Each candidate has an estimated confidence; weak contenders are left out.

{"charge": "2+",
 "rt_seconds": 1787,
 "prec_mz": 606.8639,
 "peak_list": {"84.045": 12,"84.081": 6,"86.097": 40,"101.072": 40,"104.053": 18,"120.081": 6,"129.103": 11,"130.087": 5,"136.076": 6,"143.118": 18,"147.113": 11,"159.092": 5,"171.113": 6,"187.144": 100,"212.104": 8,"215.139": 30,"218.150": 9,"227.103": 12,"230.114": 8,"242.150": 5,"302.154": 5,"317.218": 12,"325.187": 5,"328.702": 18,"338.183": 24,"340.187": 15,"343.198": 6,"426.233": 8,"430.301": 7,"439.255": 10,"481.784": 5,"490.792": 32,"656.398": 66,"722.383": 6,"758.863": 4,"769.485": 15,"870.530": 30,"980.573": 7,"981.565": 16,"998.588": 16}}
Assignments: 187.144 [a2], 656.398 [y6], 86.097 [Imm-L/I], 101.072 [Imm-Q], 490.792 [y9-H2O(2+)], 870.530 [y8], 215.139 [b2], 143.118 [int. VA-CO], 328.702 [y6(2+)], 981.565 [y9-NH3], 998.588 [y9], 769.485 [y7], 340.187 [int. LPE], 317.218 [y3], 84.045 [Imm-E-H2O], 227.103 [int. PE], 147.113 [y1], 129.103 [y1-H2O], 439.255 [int. PEIV], 218.150 [y2], 426.233 [b4-H2O], 212.104 [int. QT-H2O], 230.114 [int. QT], 430.301 [y4], 980.573 [y9-H2O], 84.081 [Imm-K-NH3], 343.198 [b3], 171.113 [int. VA], 325.187 [b3-H2O], 242.150 [int. LQ], 130.087 [y1-NH3]
Proposed sequence: TLQTLPEIVAK, probability 99%
Calculated mass: 1211.7125 Da
Mass error: +0.6 ppm
Bonds covered: 8 of 10

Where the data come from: The specimen is from Homo sapiens. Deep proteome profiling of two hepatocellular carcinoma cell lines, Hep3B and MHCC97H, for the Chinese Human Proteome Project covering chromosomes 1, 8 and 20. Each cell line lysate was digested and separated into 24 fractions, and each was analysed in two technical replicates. Sample details: run type: fraction series; strain: Hep3B; material: cells; health: hepatocellular carcinoma; method: Q Exactive, data-dependent LC-MS/MS; fraction: fraction 7. Ions fragmented via HCD.